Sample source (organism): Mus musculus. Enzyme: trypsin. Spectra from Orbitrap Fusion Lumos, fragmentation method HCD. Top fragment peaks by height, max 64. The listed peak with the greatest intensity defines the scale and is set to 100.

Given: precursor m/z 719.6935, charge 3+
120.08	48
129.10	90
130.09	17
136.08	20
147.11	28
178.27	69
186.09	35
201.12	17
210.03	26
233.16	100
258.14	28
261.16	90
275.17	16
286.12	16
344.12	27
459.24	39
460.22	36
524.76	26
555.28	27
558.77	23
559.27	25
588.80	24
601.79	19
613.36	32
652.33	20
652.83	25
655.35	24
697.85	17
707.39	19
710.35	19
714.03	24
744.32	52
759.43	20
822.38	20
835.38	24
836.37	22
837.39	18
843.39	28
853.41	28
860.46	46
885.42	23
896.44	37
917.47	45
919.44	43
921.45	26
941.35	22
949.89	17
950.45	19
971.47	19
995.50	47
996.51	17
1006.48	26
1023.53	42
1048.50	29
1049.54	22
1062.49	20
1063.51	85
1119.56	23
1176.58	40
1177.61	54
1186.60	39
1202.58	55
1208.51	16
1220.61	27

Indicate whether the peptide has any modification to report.
Yes, acetylation on the N-terminus.

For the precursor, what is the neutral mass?
Taking the proton mass 1.00728 off the m/z and then multiplying by 3 gives 2156.059 Da.

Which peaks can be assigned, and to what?
147.11 = y_1 | 275.17 = y_2 | 759.43 = y_6 | 860.46 = y_7 | 1023.53 = y_8 | 1186.60 = y_9 | 707.39 = y_11^2 | 744.32 = b_7 | 843.39 = b_8 | 971.47 = b_9 | 885.42 = b_15^2 | 129.10 = y_1-H2O | 130.09 = y_1-NH3 | 258.14 = y_2-NH3 | 921.45 = y_15-NH3^2 | 558.77 = b_10-H2O^2 | 559.27 = b_10-NH3^2 | 714.03 = precursor-NH3^3 | 136.08 = imm. Y

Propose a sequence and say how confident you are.
(ac)-AGQSDKDVKYYTLEEIQK 0.99

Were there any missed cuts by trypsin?
Yes: after K6 and K9 (2 in all).

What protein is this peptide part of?
Cytochrome b5 (Cyb5a, P56395), residues 2 to 19.